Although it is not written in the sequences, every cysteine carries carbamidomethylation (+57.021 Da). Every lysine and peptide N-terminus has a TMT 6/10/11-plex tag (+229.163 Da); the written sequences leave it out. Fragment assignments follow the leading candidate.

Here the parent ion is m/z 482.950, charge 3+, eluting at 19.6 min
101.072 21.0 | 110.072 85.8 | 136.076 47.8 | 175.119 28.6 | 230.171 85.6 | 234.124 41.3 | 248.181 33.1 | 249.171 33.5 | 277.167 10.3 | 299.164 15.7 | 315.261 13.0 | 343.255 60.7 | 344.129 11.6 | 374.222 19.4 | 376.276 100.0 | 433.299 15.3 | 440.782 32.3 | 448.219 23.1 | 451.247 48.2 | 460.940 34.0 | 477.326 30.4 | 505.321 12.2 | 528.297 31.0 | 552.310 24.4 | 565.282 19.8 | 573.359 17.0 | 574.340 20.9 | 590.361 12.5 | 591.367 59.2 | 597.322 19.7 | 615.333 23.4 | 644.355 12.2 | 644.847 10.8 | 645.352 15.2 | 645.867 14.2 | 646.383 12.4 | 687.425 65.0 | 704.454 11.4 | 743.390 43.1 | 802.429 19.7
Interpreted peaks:
- 376.28: y1 +K
- 477.33: y2 +T
- 591.37: y3 +N
- 704.45: y4 +L
- 374.22: b2 +SG
- 528.30: b4 +PG
- 615.33: b5 +S
- 743.39: b6 +Q
- 573.36: y3-H2O
- 574.34: y3-NH3
- 687.43: y4-NH3
- 597.32: b5-H2O
- 101.07: immonium Q
- 230.17: cleaved tag
First choice: SGPGSQLNTK (0.99)
Elemental formula: C56[13C]8H109N15[15N]2O20
Calculated monoisotopic mass: 1445.8244 Da
Intensity explained: 44%
Backbone bonds with an ion: 7 of 9
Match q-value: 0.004
From protein: Intersectin-1 (Itsn1, Q9WVE9)
Residues: 188-197
Taxon: Rattus norvegicus

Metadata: Sample species: Rattus norvegicus. Conditions of this sample: material: adenohypophysis; multiplexed conditions: negative control and GnRH (gonadorelin) treated. Digestion of the proteins employed trypsin. Fragmentation by HCD; spectra measured on Q Exactive HF.